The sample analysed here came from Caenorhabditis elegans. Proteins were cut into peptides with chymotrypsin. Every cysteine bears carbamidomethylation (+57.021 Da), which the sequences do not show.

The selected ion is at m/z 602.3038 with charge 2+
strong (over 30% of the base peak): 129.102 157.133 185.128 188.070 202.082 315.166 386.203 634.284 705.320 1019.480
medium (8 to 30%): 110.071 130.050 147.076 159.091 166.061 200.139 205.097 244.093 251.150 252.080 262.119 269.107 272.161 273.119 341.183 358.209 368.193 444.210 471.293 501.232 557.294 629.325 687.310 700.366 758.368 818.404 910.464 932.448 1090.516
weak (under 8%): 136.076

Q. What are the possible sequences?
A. IASNIAKDEGW
Confidence: almost certain
Could also be: n/a

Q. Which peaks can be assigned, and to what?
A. 157.13 -> a2 | 159.09 -> W immonium | 185.13 -> b2 | 200.14 -> internal AK | 202.08 -> internal SN | 205.10 -> y1 | 262.12 -> y2 | 272.16 -> b3 | 273.12 -> internal ASN | 315.17 -> internal SNI | 358.21 -> a4 | 368.19 -> b4-H2O | 386.20 -> b4 | 444.21 -> internal AKDE | 634.28 -> y5 | 687.31 -> y6-H2O | 705.32 -> y6 | 818.40 -> y7 | 932.45 -> y8 | 1019.48 -> y9 | 1090.52 -> y10

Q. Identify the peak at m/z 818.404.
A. m/z 818.404 is labelled y7, which refers to the last 7 residues (IAKDEGW), charge 1+.